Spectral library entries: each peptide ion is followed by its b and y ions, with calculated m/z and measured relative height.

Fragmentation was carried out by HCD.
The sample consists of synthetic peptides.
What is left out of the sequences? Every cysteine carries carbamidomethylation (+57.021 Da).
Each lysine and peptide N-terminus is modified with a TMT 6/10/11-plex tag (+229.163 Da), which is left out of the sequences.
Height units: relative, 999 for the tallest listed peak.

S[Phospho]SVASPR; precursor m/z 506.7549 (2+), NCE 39
	175.1190 <999> = y1+
	272.1717 <480> = y2+
	359.2037 <160> = y3+
	397.1686 <240> = b1+
	430.2408 <180> = y4+
	616.3413 <250> = y6+
	654.3062 <140> = b4+

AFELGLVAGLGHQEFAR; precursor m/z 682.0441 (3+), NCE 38
	175.1190 <110> = y1+
	246.1561 <30> = y2+
	301.2073 <50> = b1+
	393.2245 <100> = y3+
	394.1959 <150> = y6++
	422.7067 <130> = y7++
	448.2757 <70> = b2+
	479.2487 <40> = y8++
	507.7594 <110> = y9++
	522.2671 <110> = y4+
	543.2780 <140> = y10++
	577.3184 <300> = b3+
	592.8122 <40> = y11++
	650.3256 <220> = y5+
	690.4024 <120> = b4+
	747.4238 <999> = b5+
	761.9326 <20> = b13++
	787.3846 <130> = y6+
	826.4539 <20> = b14++
	844.4060 <350> = y7+
	860.5079 <629> = b6+
	957.4901 <70> = y8+
	959.5764 <110> = b7+
	1014.5115 <300> = y9+
	1030.6134 <50> = b8+
	1085.5487 <310> = y10+
	1087.6349 <90> = b9+
	1184.6171 <70> = y11+
	1257.7405 <20> = b11+
	1354.7227 <10> = y13+

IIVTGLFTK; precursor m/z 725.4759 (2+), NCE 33
	343.2543 <999> = b1+
	376.2757 <270> = y1+
	456.3383 <709> = b2+
	477.3234 <260> = y2+
	555.4067 <500> = b3+
	624.3918 <260> = y3+
	656.4544 <230> = b4+
	713.4759 <130> = b5+
	737.4759 <80> = y4+
	794.4974 <270> = y5+
	826.5599 <150> = b6+
	895.5450 <320> = y6+
	973.6284 <60> = b7+
	994.6135 <260> = y7+
	1074.6760 <30> = b8+
	1107.6975 <280> = y8+

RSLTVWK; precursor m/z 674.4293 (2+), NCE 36
	376.2757 <999> = y1+
	386.2713 <579> = b1+
	473.3033 <130> = b2+
	562.3550 <509> = y2+
	661.4235 <260> = y3+
	687.4351 <100> = b4+
	762.4711 <230> = y4+
	786.5035 <230> = b5+
	875.5552 <250> = y5+
	962.5872 <689> = y6+
	972.5828 <300> = b6+

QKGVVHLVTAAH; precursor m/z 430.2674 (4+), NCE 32
	156.0768 <709> = y1+
	227.1139 <120> = y2+
	298.1510 <50> = y3+
	369.9062 <240> = b6+++
	386.7577 <80> = b3++
	399.1987 <170> = y4+
	407.6008 <90> = b7+++
	436.2919 <420> = b4++
	440.6236 <20> = b8+++
	474.3062 <20> = b9+++
	485.8261 <999> = b5++
	497.9852 <40> = b10+++
	498.2671 <180> = y5+
	521.6642 <50> = b11+++
	554.3556 <420> = b6++
	610.8976 <20> = b7++
	611.3511 <60> = y6+
	748.4100 <20> = y7+
	970.6450 <30> = b5+

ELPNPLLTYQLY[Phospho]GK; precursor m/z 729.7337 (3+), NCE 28
	338.6671 <60> = y3++
	376.2757 <180> = y1+
	395.2091 <370> = y4++
	433.2972 <629> = y2+
	459.2384 <470> = y5++
	472.2969 <110> = b2+
	540.7701 <370> = y6++
	591.2939 <110> = y7++
	676.3268 <999> = y3+
	683.3926 <959> = b4+
	789.4109 <989> = y4+
	893.5294 <290> = b6+
	917.4695 <70> = y5+
	1006.6135 <410> = b7+
	1080.5328 <120> = y6+
	1107.6611 <170> = b8+
	1181.5806 <110> = y7+
	1270.7245 <80> = b9+
	1294.6646 <80> = y8+

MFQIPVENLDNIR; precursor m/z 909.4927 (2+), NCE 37
	175.1190 <270> = y1+
	288.2030 <60> = y2+
	361.2107 <490> = b1+
	402.2459 <629> = y3+
	508.2791 <390> = b2+
	517.2729 <50> = y4+
	535.2855 <10> = y9++
	630.3569 <40> = y5+
	636.3377 <999> = b3+
	744.3999 <140> = y6+
	749.4218 <460> = b4+
	846.4745 <10> = b5+
	873.4424 <40> = y7+
	945.5429 <50> = b6+
	972.5109 <30> = y8+
	1069.5636 <509> = y9+
	1074.5856 <40> = b7+
	1182.6477 <80> = y10+
	1188.6284 <20> = b8+
	1310.7063 <50> = y11+
	1416.7395 <20> = b10+
	1457.7747 <90> = y12+
	1643.8665 <20> = b12+

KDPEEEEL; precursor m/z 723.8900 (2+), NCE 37
	132.1019 <143> = y1+
	464.7788 <714> = b4++
	529.3001 <857> = b5++
	587.4281 <190> = b1+
	593.8214 <999> = b6++
	658.3427 <619> = b7++
	702.4550 <666> = b2+
	745.3250 <143> = y6+
	928.5504 <48> = b4+
	1057.5930 <48> = b5+

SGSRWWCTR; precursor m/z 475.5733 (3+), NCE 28
	175.1190 <440> = y1+
	218.6023 <30> = y3++
	276.1666 <140> = y2+
	309.1821 <999> = b4++
	311.6419 <100> = y4++
	317.2022 <20> = b1+
	374.2237 <100> = b2+
	402.2217 <160> = b5++
	404.6816 <70> = y5++
	436.1973 <579> = y3+
	495.2614 <300> = b6++
	554.7589 <100> = y8++
	575.2767 <350> = b7++
	622.2766 <490> = y4+
	625.8005 <440> = b8++
	808.3559 <340> = y5+